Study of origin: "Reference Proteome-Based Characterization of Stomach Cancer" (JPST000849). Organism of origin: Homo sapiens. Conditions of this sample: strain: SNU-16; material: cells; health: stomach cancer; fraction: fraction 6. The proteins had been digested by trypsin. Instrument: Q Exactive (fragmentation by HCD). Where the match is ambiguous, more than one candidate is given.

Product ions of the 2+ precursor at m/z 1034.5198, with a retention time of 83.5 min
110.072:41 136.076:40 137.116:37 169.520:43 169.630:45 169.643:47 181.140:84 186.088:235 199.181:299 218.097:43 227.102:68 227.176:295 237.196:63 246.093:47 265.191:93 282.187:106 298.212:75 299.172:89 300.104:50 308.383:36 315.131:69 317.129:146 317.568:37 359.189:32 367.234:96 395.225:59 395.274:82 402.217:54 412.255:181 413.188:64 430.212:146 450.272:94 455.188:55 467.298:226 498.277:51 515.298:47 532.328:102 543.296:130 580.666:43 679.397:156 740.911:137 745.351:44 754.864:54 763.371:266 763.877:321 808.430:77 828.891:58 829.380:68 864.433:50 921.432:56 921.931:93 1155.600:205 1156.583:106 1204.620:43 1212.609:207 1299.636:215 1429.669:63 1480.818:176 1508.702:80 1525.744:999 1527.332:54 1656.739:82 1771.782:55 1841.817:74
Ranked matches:
- LIANMPESGPSYEFHLTR(+6.02) | very strong, 99%
Modifications: a heavy SILAC label on R18 | Precursor mass error: +2.9 ppm | Explained intensity: 71% | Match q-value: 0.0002 | From protein: ERO1-like protein alpha (ERO1A, Q96HE7) | Residues: 420-437 | Precursor neutral mass: 2067.025 Da | Order not fixed by the main ion series: P6-E7, P10-Y12
Explained peaks:
ion	m/z
y13	1525.74
y13++ isotope	763.88
a2	199.18
b2	227.18
y13++	763.37
AN internal	186.09
y11	1299.64
y10	1212.61
y9	1155.60
b4	412.26
y5	679.40
IANM internal	430.21
ANM internal	317.13
b5	543.30
y2	282.19
y4	532.33
y16++ isotope	921.93
IAN internal	299.17
y1	181.14
y3	395.27
b15-NH3	1656.74
y13-NH3	1508.70
y6	808.43
b3	298.21
PE internal	227.10
b4-NH3	395.23
y14++	828.89
y16++	921.43
y13-NH3++	754.86
y4-NH3	515.30
NM internal	246.09
NM-CO internal	218.10
immonium H	110.07
immonium Y	136.08